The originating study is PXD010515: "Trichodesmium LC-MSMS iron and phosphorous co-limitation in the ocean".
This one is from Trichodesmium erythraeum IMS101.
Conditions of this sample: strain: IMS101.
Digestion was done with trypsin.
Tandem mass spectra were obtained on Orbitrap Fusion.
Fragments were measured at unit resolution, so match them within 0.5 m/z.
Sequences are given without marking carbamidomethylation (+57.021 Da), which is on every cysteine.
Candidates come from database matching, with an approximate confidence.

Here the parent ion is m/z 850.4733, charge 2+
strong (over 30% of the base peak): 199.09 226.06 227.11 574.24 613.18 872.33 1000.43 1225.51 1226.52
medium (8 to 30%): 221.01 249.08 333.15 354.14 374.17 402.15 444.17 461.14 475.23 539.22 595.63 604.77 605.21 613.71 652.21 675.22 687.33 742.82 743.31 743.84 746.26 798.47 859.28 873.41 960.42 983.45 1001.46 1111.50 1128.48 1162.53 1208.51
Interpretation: LIFTPQQGQLLQGEK (almost certain)
Formula: C77H126N20O23
Precursor error: +0.9 ppm
Intensity explained: 66%
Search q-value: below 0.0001
Source protein: Oxidoreductase-like (Tery_0913, Q117L2)
Measured neutral mass: 1698.932 Da
Assigned peaks:
- a2, 199.09
- b2, 227.11
- y3, 333.15
- b3, 374.17
- y4-NH3, 444.17
- y4, 461.14
- b4, 475.23
- y5, 574.24
- y11++, 613.18
- y6, 687.33
- y8, 872.33
- y8 isotope, 873.41
- y9-NH3, 983.45
- y9, 1000.43
- y9 isotope, 1001.46
- y10-NH3, 1111.50
- y10, 1128.48
- y11-NH3, 1208.51
- y11, 1225.51
- y11 isotope, 1226.52